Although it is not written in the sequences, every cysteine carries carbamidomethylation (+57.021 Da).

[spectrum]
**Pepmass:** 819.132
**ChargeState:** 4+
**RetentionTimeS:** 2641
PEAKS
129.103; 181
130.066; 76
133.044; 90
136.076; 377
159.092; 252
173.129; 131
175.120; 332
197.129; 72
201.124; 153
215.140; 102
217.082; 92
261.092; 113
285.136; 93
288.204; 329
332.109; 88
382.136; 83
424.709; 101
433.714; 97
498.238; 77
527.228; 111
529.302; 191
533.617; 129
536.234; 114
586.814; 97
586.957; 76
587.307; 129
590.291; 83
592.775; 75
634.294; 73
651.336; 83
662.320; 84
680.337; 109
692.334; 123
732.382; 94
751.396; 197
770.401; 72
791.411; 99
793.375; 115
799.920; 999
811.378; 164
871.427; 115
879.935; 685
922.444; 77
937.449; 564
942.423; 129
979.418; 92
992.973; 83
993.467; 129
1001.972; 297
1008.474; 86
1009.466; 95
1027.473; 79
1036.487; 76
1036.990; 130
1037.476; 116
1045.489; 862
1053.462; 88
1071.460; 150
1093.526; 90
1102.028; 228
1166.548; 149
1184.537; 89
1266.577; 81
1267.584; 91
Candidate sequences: {"EDHKGLMMELSEDCPSIQ[Deamidated]DRFHLSEIR": 0.95}
Mods: deamidation on Q18 | Cleavages seen: 16 of 26 | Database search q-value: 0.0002 | Protein: Gamma-crystallin C (CRYGC, P07315) | Location: 96-122 | Taxon: Homo sapiens
Fragment assignments:
175.120,y1
288.204,y2
529.302,y8(2+)
586.814,y9(2+)
651.336,y10(2+)
751.396,y12(2+)
799.920,y13(2+)
533.617,y13(3+)
879.935,y14(2+)
586.957,y14(3+)
937.449,y15(2+)
1001.972,y16(2+)
1045.489,y17(2+)
1102.028,y18(2+)
1166.548,y19(2+)
382.136,b3
680.337,b6
811.378,b7
942.423,b8
1071.460,b9
536.234,b9(2+)
1184.537,b10
592.775,b10(2+)
791.411,y13-17(2+)
871.427,y14-17(2+)
992.973,y16-18(2+)
993.467,y16-17(2+)
1036.487,y17-18(2+)
1093.526,y18-17(2+)
662.320,b6-18
793.375,b7-18
1053.462,b9-18
527.228,b9-18(2+)
217.082,a2
173.129,internal LS-28
201.124,internal LS
261.092,internal ME
285.136,internal FH
332.109,internal SED
133.044,immonium C(cam)
1036.990,y17-18(2+) isotope

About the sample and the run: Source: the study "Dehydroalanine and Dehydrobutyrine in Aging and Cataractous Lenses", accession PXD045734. In terms of species, the sample is from Homo sapiens. Experimental condition: material: lens fiber cells; extract: urea-insoluble fraction; lens region: inner nucleus. The digestion used trypsin. Instrument used: Q Exactive. Fragmentation used: HCD.